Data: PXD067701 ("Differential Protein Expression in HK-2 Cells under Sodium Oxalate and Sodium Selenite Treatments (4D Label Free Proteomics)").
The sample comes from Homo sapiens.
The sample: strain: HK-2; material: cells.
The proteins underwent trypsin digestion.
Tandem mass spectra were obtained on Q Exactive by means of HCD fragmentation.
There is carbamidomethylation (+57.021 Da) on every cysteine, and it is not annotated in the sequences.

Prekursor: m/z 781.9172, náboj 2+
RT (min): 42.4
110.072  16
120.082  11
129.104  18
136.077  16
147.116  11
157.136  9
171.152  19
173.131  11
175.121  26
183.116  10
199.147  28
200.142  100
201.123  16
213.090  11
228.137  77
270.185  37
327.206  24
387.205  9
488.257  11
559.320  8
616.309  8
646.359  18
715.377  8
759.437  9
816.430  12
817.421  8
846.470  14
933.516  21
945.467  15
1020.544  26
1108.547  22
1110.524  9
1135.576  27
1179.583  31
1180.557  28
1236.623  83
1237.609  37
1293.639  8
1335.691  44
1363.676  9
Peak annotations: 175.12 y1 | 559.32 y5 | 646.36 y6 | 759.44 y7 | 846.47 y8 | 933.52 y9 | 1020.54 y10 | 1135.58 y11 | 1236.62 y12 | 1335.69 y13 | 228.14 b2 | 327.21 b3 | 200.14 a2
Hits:
#1 NIVTDSSSLSAEAIR (prob. 99%)
Mass error: +16.0 ppm
Matched intensity: 53%
Bond coverage: 10 of 14
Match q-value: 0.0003
Source protein: Spectrin beta chain, non-erythrocytic 1 (SPTBN1, Q01082)
Species: Homo sapiens
Measured neutral mass: 1561.820 Da
Cleavage: one end was not made by the enzyme
Residues the ladder does not order: N1-I2, A11-I14